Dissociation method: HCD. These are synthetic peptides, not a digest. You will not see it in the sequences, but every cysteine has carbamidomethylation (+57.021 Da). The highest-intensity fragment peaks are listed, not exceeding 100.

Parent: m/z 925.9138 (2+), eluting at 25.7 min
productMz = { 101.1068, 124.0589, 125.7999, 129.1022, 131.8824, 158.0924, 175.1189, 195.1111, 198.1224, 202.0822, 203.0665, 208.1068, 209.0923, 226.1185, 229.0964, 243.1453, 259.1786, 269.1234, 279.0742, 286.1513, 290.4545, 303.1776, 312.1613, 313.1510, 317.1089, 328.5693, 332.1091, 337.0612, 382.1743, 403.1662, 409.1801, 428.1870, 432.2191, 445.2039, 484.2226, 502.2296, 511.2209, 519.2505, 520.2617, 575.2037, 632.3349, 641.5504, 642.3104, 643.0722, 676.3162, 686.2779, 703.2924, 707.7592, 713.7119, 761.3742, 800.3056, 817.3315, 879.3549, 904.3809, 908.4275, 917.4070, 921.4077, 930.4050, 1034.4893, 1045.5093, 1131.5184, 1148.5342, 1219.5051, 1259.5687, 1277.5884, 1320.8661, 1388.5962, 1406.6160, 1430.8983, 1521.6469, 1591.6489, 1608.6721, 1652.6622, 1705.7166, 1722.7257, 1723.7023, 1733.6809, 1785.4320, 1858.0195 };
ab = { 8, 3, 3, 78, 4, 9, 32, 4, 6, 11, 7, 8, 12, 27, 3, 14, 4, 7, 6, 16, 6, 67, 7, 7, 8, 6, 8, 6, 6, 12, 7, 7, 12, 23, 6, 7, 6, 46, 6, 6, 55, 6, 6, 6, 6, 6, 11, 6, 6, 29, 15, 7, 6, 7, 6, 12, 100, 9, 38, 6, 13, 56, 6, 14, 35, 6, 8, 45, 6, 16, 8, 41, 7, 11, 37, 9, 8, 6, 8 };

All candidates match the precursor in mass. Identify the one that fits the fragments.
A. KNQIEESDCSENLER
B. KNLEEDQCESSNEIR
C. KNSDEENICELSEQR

KNSDEENICELSEQR, candidate C. Count of matched b and y ions: 4 for A, 4 for B and 19 for C.

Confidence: 99%
Annotation: 101.1068 = a1, 158.0924 = y1-NH3, 175.1189 = y1, 202.0822 = internal NS, 203.0665 = internal SD, 226.1185 = b2-NH3, 243.1453 = b2, 286.1513 = y2-NH3, 303.1776 = y2, 312.1613 = b3-H2O, 313.1510 = b3-NH3, 317.1089 = internal NSD, 332.1091 = internal SDE, 403.1662 = internal ICE, 432.2191 = y3, 445.2039 = b4, 502.2296 = y4-NH3, 519.2505 = y4, 632.3349 = y5, 703.2924 = b6, 761.3742 = y6, 800.3056 = b7-NH3, 817.3315 = b7, 904.3809 = y7-NH3, 917.4070 = precursor-NH3 2+, 921.4077 = y7, 930.4050 = b8, 1034.4893 = y8, 1131.5184 = y9-NH3, 1148.5342 = y9, 1259.5687 = y10-H2O, 1277.5884 = y10, 1388.5962 = y11-H2O, 1406.6160 = y11, 1521.6469 = y12, 1591.6489 = y13-NH3, 1608.6721 = y13, 1722.7257 = y14